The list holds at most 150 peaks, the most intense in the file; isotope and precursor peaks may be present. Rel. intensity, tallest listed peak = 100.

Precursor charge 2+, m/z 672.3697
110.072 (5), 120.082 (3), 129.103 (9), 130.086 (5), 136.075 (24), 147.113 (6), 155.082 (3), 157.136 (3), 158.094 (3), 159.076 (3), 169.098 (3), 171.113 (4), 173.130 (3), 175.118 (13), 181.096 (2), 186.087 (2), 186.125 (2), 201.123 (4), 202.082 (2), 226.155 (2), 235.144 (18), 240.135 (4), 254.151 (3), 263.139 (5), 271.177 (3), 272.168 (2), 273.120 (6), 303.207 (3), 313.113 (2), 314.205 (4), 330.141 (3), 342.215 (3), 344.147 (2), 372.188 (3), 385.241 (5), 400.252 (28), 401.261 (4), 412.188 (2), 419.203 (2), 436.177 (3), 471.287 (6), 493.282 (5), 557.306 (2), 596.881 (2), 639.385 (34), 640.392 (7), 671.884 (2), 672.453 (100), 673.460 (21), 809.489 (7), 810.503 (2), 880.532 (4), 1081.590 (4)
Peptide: VYSNAGIPAAPGVK (99%)
Mods: none
Elemental formula: C61H98N16O18
Intensity explained: 48%
Backbone bonds with an ion: 8 of 13
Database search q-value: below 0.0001
Order not fixed by the main ion series: V1-Y2, S3-N4, G6-I7, P8-A9, G12-V13
Fragment assignments: 129.103 y1-H2O, 130.086 y1-NH3, 136.075 immonium Y, 147.113 y1, 155.082 int. PG, 158.094 int. NA-CO, 169.098 int. PA, 171.113 int. GI, 186.087 int. NA, 202.082 int. SN, 235.144 a2, 240.135 int. PAA, 254.151 int. PGV, 263.139 b2, 273.120 int. SNA, 303.207 y3, 330.141 int. SNAG, 400.252 y4, 471.287 y5, 639.385 y7, 640.392 y7 M+1, 809.489 y9, 880.532 y10, 1081.590 y12

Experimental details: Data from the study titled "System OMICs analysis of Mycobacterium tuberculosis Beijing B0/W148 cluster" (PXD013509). The biological source of the sample is Mycobacterium tuberculosis. The sample: material: cells; medium: Middlebrook 7H9 with OADC; extract: whole-cell lysate, in-gel trypsin digest. Digestion: trypsin. The experiment used Q Exactive as its mass spectrometer.